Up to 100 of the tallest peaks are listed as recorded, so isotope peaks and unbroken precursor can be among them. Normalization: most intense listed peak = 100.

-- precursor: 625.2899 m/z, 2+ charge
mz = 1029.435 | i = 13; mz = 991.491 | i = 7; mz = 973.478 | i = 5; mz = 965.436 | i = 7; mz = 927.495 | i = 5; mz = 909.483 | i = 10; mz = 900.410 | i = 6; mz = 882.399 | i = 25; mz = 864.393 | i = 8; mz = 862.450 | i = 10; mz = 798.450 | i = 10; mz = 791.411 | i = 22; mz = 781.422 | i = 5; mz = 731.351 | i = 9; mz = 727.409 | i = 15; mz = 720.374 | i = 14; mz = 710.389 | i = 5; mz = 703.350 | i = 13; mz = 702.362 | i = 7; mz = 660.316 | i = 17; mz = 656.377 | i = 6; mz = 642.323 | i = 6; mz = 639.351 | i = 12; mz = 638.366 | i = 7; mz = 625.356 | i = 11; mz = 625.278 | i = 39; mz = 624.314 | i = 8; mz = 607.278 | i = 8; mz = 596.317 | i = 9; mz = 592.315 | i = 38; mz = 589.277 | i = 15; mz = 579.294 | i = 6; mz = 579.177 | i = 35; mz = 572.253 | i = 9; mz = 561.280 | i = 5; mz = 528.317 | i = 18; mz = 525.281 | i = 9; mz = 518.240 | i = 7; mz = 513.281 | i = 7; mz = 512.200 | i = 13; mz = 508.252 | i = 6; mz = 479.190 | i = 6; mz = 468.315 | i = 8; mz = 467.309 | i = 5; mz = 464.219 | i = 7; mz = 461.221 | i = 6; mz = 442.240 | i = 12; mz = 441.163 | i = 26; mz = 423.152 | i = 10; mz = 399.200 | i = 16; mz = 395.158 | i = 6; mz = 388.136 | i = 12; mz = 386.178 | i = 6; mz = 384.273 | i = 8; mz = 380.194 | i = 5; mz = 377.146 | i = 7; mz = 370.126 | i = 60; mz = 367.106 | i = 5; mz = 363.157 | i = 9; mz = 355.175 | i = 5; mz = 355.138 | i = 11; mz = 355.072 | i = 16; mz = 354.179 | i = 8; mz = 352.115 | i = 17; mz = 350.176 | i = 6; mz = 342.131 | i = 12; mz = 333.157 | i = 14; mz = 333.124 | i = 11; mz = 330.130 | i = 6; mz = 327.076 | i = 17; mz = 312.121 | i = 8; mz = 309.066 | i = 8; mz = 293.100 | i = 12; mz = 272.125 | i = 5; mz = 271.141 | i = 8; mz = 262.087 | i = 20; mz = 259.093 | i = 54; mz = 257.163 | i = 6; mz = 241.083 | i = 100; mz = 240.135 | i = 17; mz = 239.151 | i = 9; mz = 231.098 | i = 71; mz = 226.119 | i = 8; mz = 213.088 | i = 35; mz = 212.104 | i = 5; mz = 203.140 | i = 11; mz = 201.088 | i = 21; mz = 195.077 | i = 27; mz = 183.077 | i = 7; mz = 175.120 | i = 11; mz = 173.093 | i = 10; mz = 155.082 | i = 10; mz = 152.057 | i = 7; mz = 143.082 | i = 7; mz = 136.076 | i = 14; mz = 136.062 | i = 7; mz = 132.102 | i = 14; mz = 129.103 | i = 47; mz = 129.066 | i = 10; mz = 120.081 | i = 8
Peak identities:
y(1) +L	132.102
y(2) +A	203.140
y(3) +M[+15.9949]	350.176
y(4) +N	464.219
y(5) +K	592.315
y(6) +Q	720.374
y(7) +A	791.411
y(8) +A	862.450
y(9) +E	991.491
b(2) +EE	259.093
b(3) +E	388.136
b(8)	900.410
y(5)-CH4SO	528.317
y(6)-CH4SO	656.377
y(6)-NH3	703.350
y(7)-CH4SO	727.409
y(8)-CH4SO	798.450
y(9)-CH4SO	927.495
y(9)-H2O	973.478
b(2)-H2O	241.083
b(3)-H2O	370.126
b(4)-H2O	441.163
b(5)-H2O	512.200
b(8)-H2O	882.399
b(9)-H2O	1029.435
a(2)	231.098
int(AAQ)	271.141
int(EAA)	272.125
int(EEA-H2O)	312.121
int(EEA)	330.130
int(NM[+15.9949]A)	333.124
int(AQKN)	442.240
int(KNM[+15.9949]A)	461.221
int(QKNM[+15.9949])	518.240
Sequences that fit:
1) EEEAAQKNM[+15.9949]AL - 0.99
Modified residues: oxidation on M9
Error: -0.3 ppm
Protein match: Myosin-9 (MYH9, P35579)
Species: Homo sapiens

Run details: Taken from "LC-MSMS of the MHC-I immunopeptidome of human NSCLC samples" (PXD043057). Organism: Homo sapiens. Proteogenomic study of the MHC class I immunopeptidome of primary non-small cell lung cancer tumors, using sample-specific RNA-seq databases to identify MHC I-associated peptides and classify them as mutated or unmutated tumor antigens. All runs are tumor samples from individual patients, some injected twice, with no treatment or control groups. Sample details: material: lung tumor tissue; clinical group: non-small cell lung carcinoma; extract: MHC class I immunoprecipitation (W6/32), eluted peptides. The experiment did not involve protease digestion of the sample. Spectra from orbitrap.